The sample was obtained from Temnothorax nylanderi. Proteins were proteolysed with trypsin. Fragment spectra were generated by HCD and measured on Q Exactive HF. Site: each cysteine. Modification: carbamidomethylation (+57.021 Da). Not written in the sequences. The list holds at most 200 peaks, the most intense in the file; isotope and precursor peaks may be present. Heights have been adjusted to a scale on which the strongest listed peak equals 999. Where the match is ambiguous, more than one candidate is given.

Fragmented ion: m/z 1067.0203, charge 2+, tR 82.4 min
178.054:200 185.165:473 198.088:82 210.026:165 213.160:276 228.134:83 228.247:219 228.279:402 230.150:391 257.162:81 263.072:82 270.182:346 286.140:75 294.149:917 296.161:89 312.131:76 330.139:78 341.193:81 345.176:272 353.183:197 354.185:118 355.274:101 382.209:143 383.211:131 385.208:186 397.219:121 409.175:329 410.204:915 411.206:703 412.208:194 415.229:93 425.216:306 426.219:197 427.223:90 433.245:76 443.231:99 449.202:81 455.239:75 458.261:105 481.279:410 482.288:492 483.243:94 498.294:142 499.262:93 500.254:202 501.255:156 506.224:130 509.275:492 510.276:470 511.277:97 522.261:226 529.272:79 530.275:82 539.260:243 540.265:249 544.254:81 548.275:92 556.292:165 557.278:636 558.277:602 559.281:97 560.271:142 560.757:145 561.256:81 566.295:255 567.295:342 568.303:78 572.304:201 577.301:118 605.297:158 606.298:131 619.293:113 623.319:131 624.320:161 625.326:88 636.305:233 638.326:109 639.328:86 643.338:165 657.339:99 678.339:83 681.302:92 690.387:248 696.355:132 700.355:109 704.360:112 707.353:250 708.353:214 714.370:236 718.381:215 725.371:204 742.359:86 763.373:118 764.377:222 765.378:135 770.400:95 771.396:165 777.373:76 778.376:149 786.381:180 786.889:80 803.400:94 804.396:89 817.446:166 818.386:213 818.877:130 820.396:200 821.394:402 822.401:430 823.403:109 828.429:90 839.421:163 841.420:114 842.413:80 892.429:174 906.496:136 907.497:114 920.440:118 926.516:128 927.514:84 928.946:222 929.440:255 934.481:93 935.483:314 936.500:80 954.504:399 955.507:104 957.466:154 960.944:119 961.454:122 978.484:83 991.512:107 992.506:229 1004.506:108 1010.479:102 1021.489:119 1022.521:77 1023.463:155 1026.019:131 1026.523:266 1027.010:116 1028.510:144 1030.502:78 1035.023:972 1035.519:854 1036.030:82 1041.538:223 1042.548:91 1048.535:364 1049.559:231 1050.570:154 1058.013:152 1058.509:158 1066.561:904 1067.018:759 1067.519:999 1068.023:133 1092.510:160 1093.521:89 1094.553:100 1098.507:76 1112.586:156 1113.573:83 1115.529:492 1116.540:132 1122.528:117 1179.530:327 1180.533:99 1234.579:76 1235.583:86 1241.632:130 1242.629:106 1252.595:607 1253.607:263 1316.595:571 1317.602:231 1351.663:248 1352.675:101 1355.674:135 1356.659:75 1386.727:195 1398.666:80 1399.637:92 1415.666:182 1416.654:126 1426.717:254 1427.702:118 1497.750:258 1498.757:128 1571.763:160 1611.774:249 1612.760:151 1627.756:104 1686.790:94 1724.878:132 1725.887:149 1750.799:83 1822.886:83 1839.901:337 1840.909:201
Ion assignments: 185.165 a2, 213.160 b2, 230.150 y2-CH4SO, 270.182 b3, 286.140 GLD internal, 294.149 y2, 345.176 y3-CH4SO, 385.208 VGLD internal, 409.175 y3, 449.202 LDGY internal, 458.261 y4-CH4SO, 498.294 b5, 522.261 y4, 572.304 y5-CH4SO, 636.305 y5, 678.339 b13(2+), 690.387 a7, 700.355 b7-H2O, 707.353 y6, 708.353 y6 iso1, 718.381 b7, 778.376 y7, 786.381 y15-CH4SO(2+), 786.889 y15-CH4SO(2+) iso1, 817.446 b8, 818.386 y15(2+), 828.429 y8-CH4SO, 892.429 y8, 920.440 b18(2+), 926.516 a9, 927.514 a9 iso1, 928.946 y18-CH4SO(2+), 929.440 y18-CH4SO(2+) iso1, 936.500 b9-H2O, 954.504 b9, 955.507 b9 iso1, 957.466 y9-CH4SO, 960.944 y18(2+), 961.454 y18(2+) iso1, 978.484 y19-CH4SO(2+), 1010.479 y19(2+), 1028.510 y10-CH4SO, 1035.023 prec-CH4SO(2+), 1035.519 prec-CH4SO(2+) iso1, 1036.030 prec-CH4SO(2+) iso2, 1041.538 b10, 1042.548 b10 iso1, 1058.013 prec-H2O(2+), 1058.509 prec-H2O(2+) iso1, 1067.018 prec(2+), 1067.519 prec(2+) iso1, 1068.023 prec(2+) iso2, 1092.510 y10, 1093.521 y10 iso1, 1094.553 b11-H2O, 1112.586 b11, 1179.530 y11, 1180.533 y11 iso1, 1241.632 b12, 1242.629 b12 iso1, 1252.595 y12-CH4SO, 1253.607 y12-CH4SO iso1, 1316.595 y12, 1317.602 y12 iso1, 1351.663 y13-CH4SO, 1352.675 y13-CH4SO iso1, 1355.674 b13, 1415.666 y13, 1426.717 b14, 1497.750 b15, 1498.757 b15 iso1, 1611.774 b16, 1724.878 b17, 1725.887 b17 iso1, 1750.799 y16, 1822.886 b18-NH3, 1839.901 b18, 1840.909 b18 iso1
Likeliest peptide: LVGLDGYVHSAENAANLDM[+15.9949]K, 0.99
Monoisotopic mass: 2132.0208 Da; Error: +2.4 ppm; Order not shown by the fragments: G6-Y7, M19-K20